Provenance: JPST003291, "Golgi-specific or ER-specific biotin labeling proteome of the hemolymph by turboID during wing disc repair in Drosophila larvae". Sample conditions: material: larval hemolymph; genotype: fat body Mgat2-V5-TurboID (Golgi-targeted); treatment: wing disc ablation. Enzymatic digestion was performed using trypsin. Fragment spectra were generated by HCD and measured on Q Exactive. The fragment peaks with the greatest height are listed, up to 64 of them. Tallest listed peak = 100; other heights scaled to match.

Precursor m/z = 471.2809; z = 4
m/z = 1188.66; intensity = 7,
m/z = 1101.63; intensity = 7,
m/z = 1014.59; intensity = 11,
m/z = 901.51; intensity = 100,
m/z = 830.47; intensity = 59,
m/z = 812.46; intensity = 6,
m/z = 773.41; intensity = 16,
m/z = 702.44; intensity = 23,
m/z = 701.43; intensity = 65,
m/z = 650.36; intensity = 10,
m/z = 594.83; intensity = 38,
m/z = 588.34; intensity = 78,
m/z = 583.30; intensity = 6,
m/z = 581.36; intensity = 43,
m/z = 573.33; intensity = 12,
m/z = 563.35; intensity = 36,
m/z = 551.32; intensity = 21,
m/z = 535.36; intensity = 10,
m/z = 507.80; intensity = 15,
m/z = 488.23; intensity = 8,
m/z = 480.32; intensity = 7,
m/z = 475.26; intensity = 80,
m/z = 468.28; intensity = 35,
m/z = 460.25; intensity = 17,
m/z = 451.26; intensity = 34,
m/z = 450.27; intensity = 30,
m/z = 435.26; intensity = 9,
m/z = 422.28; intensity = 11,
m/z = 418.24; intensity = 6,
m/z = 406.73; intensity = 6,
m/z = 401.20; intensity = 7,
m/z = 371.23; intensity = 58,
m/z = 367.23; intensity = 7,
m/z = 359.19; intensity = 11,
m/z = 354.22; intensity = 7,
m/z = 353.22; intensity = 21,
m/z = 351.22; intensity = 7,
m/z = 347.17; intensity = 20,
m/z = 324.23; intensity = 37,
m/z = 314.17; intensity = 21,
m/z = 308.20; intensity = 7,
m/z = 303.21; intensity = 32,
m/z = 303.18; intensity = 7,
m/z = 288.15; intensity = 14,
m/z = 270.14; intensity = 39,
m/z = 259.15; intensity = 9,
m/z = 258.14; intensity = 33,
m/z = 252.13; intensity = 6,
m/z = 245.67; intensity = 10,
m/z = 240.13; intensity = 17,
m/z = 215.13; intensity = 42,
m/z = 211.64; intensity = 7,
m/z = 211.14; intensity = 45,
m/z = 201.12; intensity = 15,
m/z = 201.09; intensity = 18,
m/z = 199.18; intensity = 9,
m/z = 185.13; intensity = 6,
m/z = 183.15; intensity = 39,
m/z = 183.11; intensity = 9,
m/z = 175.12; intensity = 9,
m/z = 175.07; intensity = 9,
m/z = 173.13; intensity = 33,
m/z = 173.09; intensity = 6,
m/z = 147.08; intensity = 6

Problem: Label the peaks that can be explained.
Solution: 147.08 int(SS-CO), 173.09 int(AE-CO), 173.13 int(IS-CO), 175.07 int(SS), 183.11 int(IS-H2O), 183.15 int(PI-CO), 185.13 int(IA), 201.09 int(AE), 201.12 int(IS), 211.14 int(PI), 240.13 b(2)-H2O, 258.14 b(2), 270.14 int(ISS-H2O), 288.15 int(ISS), 303.21 y(2), 314.17 int(IAE), 324.23 int(PII), 351.22 y(6)(2+), 359.19 int(SSIA), 406.73 y(7)-H2O(2+), 418.24 y(3), 450.27 b(4)-H2O, 451.26 y(8)(2+), 468.28 b(4), 475.26 y(4), 507.80 y(9)(2+), 551.32 y(10)(2+), 563.35 b(5)-H2O, 581.36 b(5), 588.34 y(5), 594.83 y(11)(2+), 701.43 y(6), 812.46 y(7)-H2O, 830.47 y(7), 901.51 y(8), 1014.59 y(9), 1101.63 y(10), 1188.66 y(11)

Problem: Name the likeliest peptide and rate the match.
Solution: EKPIIISSIAELLGDRK (99%)